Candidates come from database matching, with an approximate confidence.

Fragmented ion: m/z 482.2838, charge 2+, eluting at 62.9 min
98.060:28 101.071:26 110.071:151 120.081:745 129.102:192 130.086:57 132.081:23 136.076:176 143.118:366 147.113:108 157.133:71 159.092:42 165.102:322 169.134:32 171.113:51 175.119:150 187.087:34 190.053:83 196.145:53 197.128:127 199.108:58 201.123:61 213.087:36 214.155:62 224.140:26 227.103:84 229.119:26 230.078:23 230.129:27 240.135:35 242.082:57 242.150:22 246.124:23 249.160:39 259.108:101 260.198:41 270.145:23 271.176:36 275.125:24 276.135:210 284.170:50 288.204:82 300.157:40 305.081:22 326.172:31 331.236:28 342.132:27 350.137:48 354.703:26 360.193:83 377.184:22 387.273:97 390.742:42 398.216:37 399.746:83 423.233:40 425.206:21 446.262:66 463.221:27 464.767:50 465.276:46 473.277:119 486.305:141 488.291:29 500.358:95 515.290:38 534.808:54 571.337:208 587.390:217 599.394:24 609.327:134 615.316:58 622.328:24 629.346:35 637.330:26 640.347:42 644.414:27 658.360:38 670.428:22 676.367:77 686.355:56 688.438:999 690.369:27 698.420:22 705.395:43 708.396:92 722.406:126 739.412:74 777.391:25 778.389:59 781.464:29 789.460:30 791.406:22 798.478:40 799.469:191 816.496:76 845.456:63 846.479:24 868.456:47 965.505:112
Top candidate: FQTSLVLR
How sure: 0.99
Modified residues: none; Elemental formula: C44H74N12O12; Error: -1.9 ppm; Bond coverage: 7 of 7; Protein match: Plakophilin-4 (PKP4, Q99569); Location: 684-691; Organism: Homo sapiens; Neutral mass: 962.553 Da
Fragment annotation: immonium Q 101.07, immonium F 120.08, y1 175.12, SL internal 201.12, b2-NH3 259.11, y2-NH3 271.18, b2 276.14, y2 288.20, b3 377.18, y3 387.27, y7-H2O(2+) 399.75, p-H2O(2+) 473.28, y4 500.36, y5 587.39, b6-H2O 658.36, y6-H2O 670.43, b6 676.37, y6 688.44, b7 789.46, y7-H2O 798.48, y7-NH3 799.47, y7 816.50
Probably mixed in: GISTKPVYIPEVELNHK, 4+, precursor 481.77. Ions: y1 147.11, b2 171.11, y2 284.17, y3 398.22, y5 640.35, y6 739.41, b8 846.48, y7 868.46, y8 965.51

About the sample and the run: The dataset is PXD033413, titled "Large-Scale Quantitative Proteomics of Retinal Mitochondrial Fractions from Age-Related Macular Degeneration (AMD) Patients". The biological source of the sample is Homo sapiens. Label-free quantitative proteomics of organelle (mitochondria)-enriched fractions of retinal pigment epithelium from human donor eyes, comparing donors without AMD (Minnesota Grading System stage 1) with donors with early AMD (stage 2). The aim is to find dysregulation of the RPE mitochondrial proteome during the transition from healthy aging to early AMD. Sample conditions: material: retinal pigment epithelium, organelle-enriched fraction; clinical group: early AMD (Minnesota Grading System stage 2). Proteolysis: trypsin. The mass spectrometer used for acquisition was Orbitrap Fusion Lumos.